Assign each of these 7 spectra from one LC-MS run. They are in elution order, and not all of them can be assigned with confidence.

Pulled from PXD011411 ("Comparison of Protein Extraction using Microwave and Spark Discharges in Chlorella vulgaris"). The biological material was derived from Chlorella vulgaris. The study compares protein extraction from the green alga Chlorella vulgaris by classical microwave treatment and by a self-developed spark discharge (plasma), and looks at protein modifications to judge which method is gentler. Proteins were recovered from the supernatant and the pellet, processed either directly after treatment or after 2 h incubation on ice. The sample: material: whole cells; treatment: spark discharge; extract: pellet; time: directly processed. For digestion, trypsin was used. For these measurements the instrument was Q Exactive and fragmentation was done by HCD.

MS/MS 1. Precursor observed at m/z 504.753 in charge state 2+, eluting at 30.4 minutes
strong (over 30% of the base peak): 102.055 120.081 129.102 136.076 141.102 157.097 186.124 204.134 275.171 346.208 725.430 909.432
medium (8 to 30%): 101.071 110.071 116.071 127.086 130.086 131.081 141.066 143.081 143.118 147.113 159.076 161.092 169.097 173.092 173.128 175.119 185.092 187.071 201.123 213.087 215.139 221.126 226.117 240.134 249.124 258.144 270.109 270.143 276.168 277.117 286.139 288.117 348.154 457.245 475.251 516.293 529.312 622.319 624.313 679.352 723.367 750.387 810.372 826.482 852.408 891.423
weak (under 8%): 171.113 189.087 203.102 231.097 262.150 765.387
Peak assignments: no ion series assigned
Putative peptide: no confident match
Observed mass: 1007.491 Da

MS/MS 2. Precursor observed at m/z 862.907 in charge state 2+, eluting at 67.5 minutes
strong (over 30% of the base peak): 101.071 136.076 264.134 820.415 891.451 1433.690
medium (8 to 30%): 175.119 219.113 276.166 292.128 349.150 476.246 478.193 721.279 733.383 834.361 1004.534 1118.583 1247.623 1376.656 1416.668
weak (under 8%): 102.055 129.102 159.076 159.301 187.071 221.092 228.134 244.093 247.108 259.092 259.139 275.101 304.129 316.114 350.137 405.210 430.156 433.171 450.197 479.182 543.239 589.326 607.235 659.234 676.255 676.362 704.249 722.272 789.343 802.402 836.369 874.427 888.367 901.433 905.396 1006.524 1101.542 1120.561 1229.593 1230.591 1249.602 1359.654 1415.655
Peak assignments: 264.13 a2, 891.45 y9, 820.42 y8, 1433.69 y14, 136.08 Y immonium, 101.07 a1, 733.38 y7, 276.17 y2, 292.13 b2, 1118.58 y11, 1247.62 y12, 1004.53 y10, 349.15 b3, 834.36 b7, 175.12 y1, 476.25 y4, 478.19 b4, 721.28 b6, 1376.66 y13, 1416.67 y14-NH3, 405.21 y3, 607.24 b5, 187.07 int(GE), 316.11 int(GEE), 676.36 y6, 589.33 y5, 450.20 a4, 430.16 int(GEEN), 244.09 int(EN), 1230.59 y12-NH3, 874.43 y9-NH3, 350.14 int(YGE), 228.13 int(NL), 704.25 b6-NH3, 221.09 int(YG), 905.40 b8, 102.06 E immonium, 159.08 int(AS), 259.09 int(EE), 802.40 y8-H2O, 259.14 y2-NH3, 888.37 b8-NH3
Putative peptide: [+57.0215]-AYGEENLASGSLAETR - 55%
Observed mass: 1723.799 Da

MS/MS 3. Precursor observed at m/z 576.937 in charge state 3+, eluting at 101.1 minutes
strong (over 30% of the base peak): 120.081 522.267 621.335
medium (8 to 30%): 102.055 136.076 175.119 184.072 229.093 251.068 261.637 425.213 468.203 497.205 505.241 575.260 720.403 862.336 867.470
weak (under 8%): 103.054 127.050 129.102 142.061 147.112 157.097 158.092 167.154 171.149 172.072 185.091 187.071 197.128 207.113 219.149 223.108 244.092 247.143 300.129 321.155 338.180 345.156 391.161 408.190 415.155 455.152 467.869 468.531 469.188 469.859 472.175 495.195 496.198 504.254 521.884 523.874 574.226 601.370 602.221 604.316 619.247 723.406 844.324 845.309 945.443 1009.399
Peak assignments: 522.27 y4, 120.08 F immonium, 621.34 y5, 720.40 y6, 261.64 y4++, 175.12 y1, 505.24 y4-NH3, 229.09 b2, 425.21 y3, 136.08 Y immonium, 102.06 E immonium, 867.47 y7, 862.34 b9, 219.15 int(FV-CO), 247.14 int(FV), 455.15 b5-NH3, 244.09 int(ADG), 321.16 y2-NH3, 602.22 b6-NH3, 158.09 y1-NH3, 338.18 y2, 187.07 int(AD), 185.09 int(PS), 300.13 b3, 845.31 b9-NH3, 504.25 y4-H2O, 415.16 b4, 619.25 b6, 472.18 b5, 1009.40 b10, 197.13 int(VP), 391.16 int(ADGF), 157.10 int(PS-CO), 844.32 b9-H2O, 408.19 y3-NH3
Putative peptide: [+57.0215]-GNADGFGGEFVVPSYR - 70%
Observed mass: 1727.789 Da

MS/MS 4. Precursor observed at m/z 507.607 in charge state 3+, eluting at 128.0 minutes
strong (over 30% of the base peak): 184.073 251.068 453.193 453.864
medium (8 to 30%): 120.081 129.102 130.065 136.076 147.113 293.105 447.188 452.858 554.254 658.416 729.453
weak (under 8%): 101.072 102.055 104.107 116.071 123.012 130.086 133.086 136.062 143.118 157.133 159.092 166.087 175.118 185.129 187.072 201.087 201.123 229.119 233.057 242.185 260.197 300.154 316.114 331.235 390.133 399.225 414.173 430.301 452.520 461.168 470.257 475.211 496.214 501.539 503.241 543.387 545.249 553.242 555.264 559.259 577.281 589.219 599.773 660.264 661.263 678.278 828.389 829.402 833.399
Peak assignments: 129.10 y1-H2O, 729.45 y7, 136.08 Y immonium, 147.11 y1, 658.42 y6, 331.24 y3, 678.28 b6, 430.30 y4, 101.07 a1, 260.20 y2, 130.09 y1-NH3, 102.06 E immonium, 461.17 b4-NH3, 543.39 y5, 390.13 b3-NH3, 661.26 b6-H2O isotope, 660.26 b6-H2O, 242.19 y2-H2O
Putative peptide: QYDAEALADLVALK with an M+1 precursor - 99%
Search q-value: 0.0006 | Observed mass: 1519.799 Da (M+1 peak) | Residues the ladder does not order: Q1-A6

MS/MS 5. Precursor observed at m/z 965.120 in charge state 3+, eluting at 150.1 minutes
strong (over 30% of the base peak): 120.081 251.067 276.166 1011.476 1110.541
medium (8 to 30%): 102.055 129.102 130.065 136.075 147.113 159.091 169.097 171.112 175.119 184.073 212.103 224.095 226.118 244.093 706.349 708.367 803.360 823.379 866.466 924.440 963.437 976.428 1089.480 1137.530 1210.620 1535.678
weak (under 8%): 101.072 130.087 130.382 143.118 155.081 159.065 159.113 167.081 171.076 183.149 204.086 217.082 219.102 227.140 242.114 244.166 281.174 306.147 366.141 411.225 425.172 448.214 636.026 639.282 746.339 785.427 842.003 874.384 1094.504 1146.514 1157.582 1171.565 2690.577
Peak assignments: 120.08 F immonium, 1011.48 y9, 276.17 y2, 1110.54 y10, 924.44 y8, 175.12 y1, 708.37 y6, 1089.48 b10, 102.06 E immonium, 1146.51 b11, 1171.57 y22-H2O++, 101.07 Q immonium, 448.21 y4
Putative peptide: ASENEM[+15.9949]QGILGFTTDAVVSTDFIGDTR with an M+3 precursor - 90%
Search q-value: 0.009 | Observed mass: 2892.338 Da (M+3 peak) | Residues the ladder does not order: A1-L10, F12-V17, T20-D21, F22-I23, G24-D25

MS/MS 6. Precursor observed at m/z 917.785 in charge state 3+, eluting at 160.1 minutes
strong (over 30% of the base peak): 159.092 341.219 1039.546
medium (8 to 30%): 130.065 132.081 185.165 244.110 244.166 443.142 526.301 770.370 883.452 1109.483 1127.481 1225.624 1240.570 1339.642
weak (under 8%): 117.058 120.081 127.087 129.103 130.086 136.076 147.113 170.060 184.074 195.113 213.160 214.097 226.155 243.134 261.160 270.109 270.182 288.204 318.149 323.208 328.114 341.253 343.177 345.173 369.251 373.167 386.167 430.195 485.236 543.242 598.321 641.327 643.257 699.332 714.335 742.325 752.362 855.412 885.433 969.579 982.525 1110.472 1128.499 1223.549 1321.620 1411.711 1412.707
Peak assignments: 341.22 y3, 159.09 W immonium, 1039.55 y10, 244.17 y2, 883.45 y8, 1225.62 y11, 770.37 y7, 443.14 int(DPDD), 1339.64 b13, 185.17 a2, 526.30 y5, 1127.48 b11, 1109.48 b11-H2O, 1240.57 b12, 244.11 int(WG), 270.18 b3, 641.33 y6, 129.10 y1-H2O, 147.11 y1, 213.16 b2, 982.53 y9, 1412.71 y12 isotope, 345.17 int(WW-CO), 373.17 int(WW), 1411.71 y12, 226.16 y2-H2O, 598.32 b6, 323.21 y3-H2O, 343.18 int(WGV), 341.25 a4, 328.11 int(DPD), 1223.55 b12-NH3, 386.17 int(GVND), 643.26 int(PDDDSL), 130.09 y1-NH3, 243.13 int(IE), 369.25 b4, 1321.62 b13-H2O, 195.11 int(PP), 752.36 y7-H2O
Putative peptide: IVGVNDPDDDSLVWWGVIEDGQPPK with an M+1 precursor - 99%
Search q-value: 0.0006 | Observed mass: 2750.333 Da (M+1 peak) | Residues the ladder does not order: I1-V2, N5-D6, P7-S11, G21-Q22

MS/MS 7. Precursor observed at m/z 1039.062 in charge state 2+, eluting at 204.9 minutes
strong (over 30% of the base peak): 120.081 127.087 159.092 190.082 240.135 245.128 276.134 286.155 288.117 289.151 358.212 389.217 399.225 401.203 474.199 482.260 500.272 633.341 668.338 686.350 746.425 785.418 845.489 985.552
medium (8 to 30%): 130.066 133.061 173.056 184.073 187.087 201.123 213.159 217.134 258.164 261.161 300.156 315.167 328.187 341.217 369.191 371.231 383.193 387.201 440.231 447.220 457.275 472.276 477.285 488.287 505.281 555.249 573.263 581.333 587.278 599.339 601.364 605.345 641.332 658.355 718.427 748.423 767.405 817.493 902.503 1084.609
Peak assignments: 746.43 int(PFLFQL), 633.34 int(PFLFQ), 686.35 b6, 358.21 int(PFL), 286.16 b2, 785.42 b7, 120.08 F immonium, 190.08 y2, 668.34 b6-H2O, 159.09 W immonium, 389.22 int(LFQ), 401.20 int(TADL), 289.15 y3, 474.20 int(WTAD), 288.12 int(TAD), 399.23 int(ADLV), 573.26 b5, 133.06 y1, 505.28 int(PFLF), 767.41 b7-H2O, 447.22 y5, 328.19 int(DLV), 387.20 b3, 173.06 y2-NH3, 369.19 b3-H2O, 658.36 a6, 315.17 int(GTVG), 341.22 int(QLV), 488.29 int(FQLV), 300.16 int(ADL), 440.23 b4-H2O, 371.23 int(LVGT)
Putative peptide: VWTADLVPFLFQLVGTVGN with an M+1 precursor - 98%
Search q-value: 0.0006 | Observed mass: 2076.109 Da (M+1 peak) | Residues the ladder does not order: V1-W2, A4-D5, P8-V14, G15-T16